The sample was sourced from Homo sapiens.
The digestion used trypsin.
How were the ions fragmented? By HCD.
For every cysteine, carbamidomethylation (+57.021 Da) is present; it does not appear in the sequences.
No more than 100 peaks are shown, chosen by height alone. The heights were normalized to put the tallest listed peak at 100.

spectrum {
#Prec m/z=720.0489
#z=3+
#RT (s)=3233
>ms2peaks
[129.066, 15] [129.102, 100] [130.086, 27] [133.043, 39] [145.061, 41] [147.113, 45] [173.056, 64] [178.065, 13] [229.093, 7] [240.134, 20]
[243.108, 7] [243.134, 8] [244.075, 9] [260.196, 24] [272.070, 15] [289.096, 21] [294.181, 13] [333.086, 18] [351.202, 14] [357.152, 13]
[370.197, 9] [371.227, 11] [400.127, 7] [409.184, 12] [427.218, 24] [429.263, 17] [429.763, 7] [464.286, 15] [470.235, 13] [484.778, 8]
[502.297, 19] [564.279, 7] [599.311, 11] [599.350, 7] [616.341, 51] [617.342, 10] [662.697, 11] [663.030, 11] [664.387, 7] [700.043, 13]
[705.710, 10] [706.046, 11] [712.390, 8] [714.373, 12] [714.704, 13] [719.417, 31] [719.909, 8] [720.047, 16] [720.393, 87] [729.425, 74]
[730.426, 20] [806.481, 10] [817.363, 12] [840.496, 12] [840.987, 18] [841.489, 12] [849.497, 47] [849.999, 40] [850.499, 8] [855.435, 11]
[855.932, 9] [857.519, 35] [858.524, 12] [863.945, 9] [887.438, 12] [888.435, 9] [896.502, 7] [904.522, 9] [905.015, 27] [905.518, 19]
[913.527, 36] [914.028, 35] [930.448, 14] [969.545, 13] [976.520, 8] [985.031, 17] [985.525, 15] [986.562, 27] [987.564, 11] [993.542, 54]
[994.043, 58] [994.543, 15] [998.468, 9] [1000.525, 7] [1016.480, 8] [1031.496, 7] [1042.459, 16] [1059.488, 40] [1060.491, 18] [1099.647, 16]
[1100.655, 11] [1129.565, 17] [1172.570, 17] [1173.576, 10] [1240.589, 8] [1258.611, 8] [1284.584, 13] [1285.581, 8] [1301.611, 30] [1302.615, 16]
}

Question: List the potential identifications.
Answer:
1) (+43.01)-ECQSLRLELEKLNNQLK [0.99]

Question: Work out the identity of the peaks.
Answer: 129.102 y1-H2O; 130.086 y1-NH3; 133.043 immonium C(cam); 145.061 a1; 147.113 y1; 173.056 b1; 229.093 internal NN; 243.108 internal NQ; 243.134 internal LE; 260.196 y2; 289.096 internal CQ; 333.086 b2; 357.152 internal NNQ; 371.227 y3-NH3; 409.184 b6++; 429.263 y7++; 429.763 y7++ isotope; 470.235 internal LNNQ; 484.778 y8-H2O++; 502.297 y4; 599.311 y5-NH3; 616.341 y5; 617.342 y5 isotope; 662.697 y16+++; 663.030 y16+++ isotope; 712.390 y6-NH3; 714.373 precursor-NH3+++; 714.704 precursor-NH3+++ isotope; 720.047 precursor+++; 729.425 y6; 730.426 y6 isotope; 817.363 b6; 840.496 y7-NH3; 840.987 y14-NH3++; 841.489 y14-NH3++ isotope; 849.497 y14++; 849.999 y14++ isotope; 850.499 y14++ 2nd isotope; 857.519 y7; 858.524 y7 isotope; 904.522 y15-H2O++; 905.015 y15-NH3++; 905.518 y15-NH3++ isotope; 913.527 y15++; 914.028 y15++ isotope; 930.448 b7; 985.031 y16-NH3++; 985.525 y16-NH3++ isotope; 986.562 y8; 987.564 y8 isotope; 993.542 y16++; 994.043 y16++ isotope; 994.543 y16++ 2nd isotope; 1031.496 a8; 1042.459 b8-NH3; 1059.488 b8; 1060.491 b8 isotope; 1099.647 y9; 1100.655 y9 isotope; 1172.570 b9; 1173.576 b9 isotope; 1284.584 b10-NH3; 1285.581 b10-NH3 isotope; 1301.611 b10; 1302.615 b10 isotope